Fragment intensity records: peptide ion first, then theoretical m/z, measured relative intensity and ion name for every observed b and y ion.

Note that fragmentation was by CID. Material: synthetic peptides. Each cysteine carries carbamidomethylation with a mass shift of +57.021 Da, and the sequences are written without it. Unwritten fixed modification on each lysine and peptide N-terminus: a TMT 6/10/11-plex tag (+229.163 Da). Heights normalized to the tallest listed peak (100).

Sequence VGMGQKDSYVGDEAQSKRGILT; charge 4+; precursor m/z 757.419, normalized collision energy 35
329.239 (5) = b1
386.260 (2) = b2
517.301 (5) = b3
530.323 (8) = b6^2+
559.356 (2) = y5
566.356 (2) = y8^2+
574.322 (2) = b4
587.836 (76) = b7^2+
589.326 (8) = y14^3+
601.875 (42) = y9^2+
618.337 (2) = y15^3+
631.352 (14) = b8^2+
656.679 (18) = y16^3+
666.396 (92) = y10^2+
702.381 (6) = b5
712.884 (23) = b9^2+
723.909 (8) = y11^2+
762.418 (8) = b10^2+
775.765 (6) = y17^3+
790.929 (8) = b11^2+
801.954 (6) = y13^2+
818.452 (3) = y18^3+
823.440 (9) = b17^3+
837.459 (12) = y19^3+
848.442 (100) = b12^2+
875.474 (3) = b18^3+
881.139 (8) = y20^3+
883.486 (11) = y14^2+
894.481 (6) = b19^3+
900.146 (18) = y21^3+
912.964 (33) = b13^2+
916.614 (3) = y6
927.002 (64) = y15^2+
932.176 (3) = b20^3+
948.482 (5) = b14^2+
969.870 (2) = b21^3+
984.515 (6) = y16^2+
1003.646 (3) = y7
1012.512 (6) = b15^2+
1056.028 (2) = b16^2+
1174.665 (3) = b7
1321.205 (3) = y20^2+
1349.715 (2) = y21^2+

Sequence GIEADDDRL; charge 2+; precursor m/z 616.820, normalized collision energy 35
287.192 (6) = b1
288.203 (30) = y2
400.276 (7) = b2
403.230 (65) = y3
417.185 (4) = y7^2+
518.257 (35) = y4
529.318 (33) = b3
551.272 (59) = b8^2+
600.355 (37) = b4
633.284 (6) = y5
704.321 (15) = y6
715.382 (44) = b5
830.409 (100) = b6
833.364 (4) = y7
945.436 (37) = b7
946.448 (17) = y8

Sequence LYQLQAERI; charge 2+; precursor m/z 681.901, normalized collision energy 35
288.203 (22) = y2
343.254 (44) = b1
488.283 (11) = y4
506.318 (33) = b2
616.341 (100) = y5
634.376 (67) = b3
729.425 (22) = y6
747.460 (44) = b4
857.484 (33) = y7
875.519 (67) = b5
946.556 (33) = b6
1020.547 (100) = y8
1075.599 (67) = b7

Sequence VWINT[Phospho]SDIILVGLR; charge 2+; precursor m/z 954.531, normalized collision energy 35
288.203 (1) = y2
329.239 (28) = b1
345.224 (13) = y3
444.293 (9) = y4
515.318 (37) = b2
557.377 (22) = y5
583.813 (1) = y10^2+
628.402 (37) = b3
640.834 (4) = y11^2+
670.461 (24) = y6
697.376 (6) = y12^2+
742.445 (31) = b4
783.545 (84) = y7
790.416 (5) = y13^2+
898.572 (59) = y8
923.459 (49) = b5
985.604 (100) = y9
1010.491 (6) = b6
1125.518 (39) = b7
1166.618 (10) = y10
1238.602 (13) = b8
1280.661 (14) = y11
1351.686 (13) = b9
1393.745 (11) = y12
1464.770 (14) = b10
1563.839 (16) = b11
1579.824 (30) = y13
1620.860 (2) = b12
1733.944 (5) = b13

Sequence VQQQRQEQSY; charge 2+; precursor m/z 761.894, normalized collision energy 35
269.113 (4) = y2
329.239 (30) = b1
397.172 (6) = y3
435.261 (20) = b5^2+
457.297 (25) = b2
469.720 (1) = y7^2+
499.291 (11) = b6^2+
533.749 (1) = y8^2+
563.812 (99) = b7^2+
585.356 (24) = b3
597.779 (1) = y9^2+
627.841 (100) = b8^2+
654.273 (4) = y5
671.357 (51) = b9^2+
713.414 (31) = b4
810.374 (15) = y6
869.515 (15) = b5
938.433 (13) = y7
997.574 (4) = b6
1066.491 (18) = y8
1126.617 (13) = b7
1194.550 (45) = y9
1254.675 (3) = b8